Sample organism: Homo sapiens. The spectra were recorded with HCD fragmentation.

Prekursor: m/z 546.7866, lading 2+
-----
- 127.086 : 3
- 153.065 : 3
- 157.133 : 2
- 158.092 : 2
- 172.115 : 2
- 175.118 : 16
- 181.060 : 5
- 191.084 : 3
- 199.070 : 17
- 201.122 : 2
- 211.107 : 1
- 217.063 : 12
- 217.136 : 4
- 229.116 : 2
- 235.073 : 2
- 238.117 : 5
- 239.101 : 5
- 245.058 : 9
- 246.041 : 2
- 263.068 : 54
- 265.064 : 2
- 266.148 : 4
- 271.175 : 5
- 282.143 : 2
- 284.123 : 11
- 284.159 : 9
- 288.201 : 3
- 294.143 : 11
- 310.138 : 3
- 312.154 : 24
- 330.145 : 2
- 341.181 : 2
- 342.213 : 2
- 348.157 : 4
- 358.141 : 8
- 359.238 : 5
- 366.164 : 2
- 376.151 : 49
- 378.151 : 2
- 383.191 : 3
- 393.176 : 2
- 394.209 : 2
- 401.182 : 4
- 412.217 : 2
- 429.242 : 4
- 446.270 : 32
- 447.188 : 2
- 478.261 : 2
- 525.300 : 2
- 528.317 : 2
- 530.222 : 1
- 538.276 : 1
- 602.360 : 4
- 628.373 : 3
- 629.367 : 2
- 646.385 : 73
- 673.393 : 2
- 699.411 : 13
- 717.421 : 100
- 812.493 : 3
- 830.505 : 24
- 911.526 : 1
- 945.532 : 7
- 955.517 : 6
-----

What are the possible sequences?
M[Oxidation]DLATVSALR
P(correct): 0.99
Runners-up: n/a

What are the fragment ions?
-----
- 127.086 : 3 [n/a]
- 153.065 : 3 [n/a]
- 157.133 : 2 [n/a]
- 158.092 : 2 [y1-NH3]
- 172.115 : 2 [n/a]
- 175.118 : 16 [y1]
- 181.060 : 5 [n/a]
- 191.084 : 3 [n/a]
- 199.070 : 17 [b2-CH4SO]
- 201.122 : 2 [int TV]
- 211.107 : 1 [n/a]
- 217.063 : 12 [n/a]
- 217.136 : 4 [n/a]
- 229.116 : 2 [int DL]
- 235.073 : 2 [a2]
- 238.117 : 5 [n/a]
- 239.101 : 5 [n/a]
- 245.058 : 9 [b2-H2O]
- 246.041 : 2 [n/a]
- 263.068 : 54 [b2]
- 265.064 : 2 [n/a]
- 266.148 : 4 [n/a]
- 271.175 : 5 [y2-NH3]
- 282.143 : 2 [n/a]
- 284.123 : 11 [n/a]
- 284.159 : 9 [n/a]
- 288.201 : 3 [y2]
- 294.143 : 11 [n/a]
- 310.138 : 3 [n/a]
- 312.154 : 24 [b3-CH4SO]
- 330.145 : 2 [n/a]
- 341.181 : 2 [n/a]
- 342.213 : 2 [y3-NH3]
- 348.157 : 4 [a3]
- 358.141 : 8 [b3-H2O]
- 359.238 : 5 [y3]
- 366.164 : 2 [n/a]
- 376.151 : 49 [b3]
- 378.151 : 2 [n/a]
- 383.191 : 3 [b4-CH4SO]
- 393.176 : 2 [n/a]
- 394.209 : 2 [n/a]
- 401.182 : 4 [n/a]
- 412.217 : 2 [n/a]
- 429.242 : 4 [y4-NH3]
- 446.270 : 32 [y4]
- 447.188 : 2 [b4]
- 478.261 : 2 [n/a]
- 525.300 : 2 [n/a]
- 528.317 : 2 [y5-NH3]
- 530.222 : 1 [b5-H2O]
- 538.276 : 1 [precursor-NH3 2+]
- 602.360 : 4 [n/a]
- 628.373 : 3 [y6-H2O]
- 629.367 : 2 [n/a]
- 646.385 : 73 [y6]
- 673.393 : 2 [n/a]
- 699.411 : 13 [y7-H2O]
- 717.421 : 100 [y7]
- 812.493 : 3 [y8-H2O]
- 830.505 : 24 [y8]
- 911.526 : 1 [n/a]
- 945.532 : 7 [y9]
- 955.517 : 6 [n/a]
-----

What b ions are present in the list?
b2, b3 and b4.

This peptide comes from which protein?
Pyrroline-5-carboxylate reductase 1, mitochondrial (PYCR1, P32322), residues 37 to 46.

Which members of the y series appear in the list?
y1, y2, y3, y4, y6, y7, y8 and y9.

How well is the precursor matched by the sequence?
Using the theoretical m/z of 546.7895, one obtains an error of -5.3 ppm.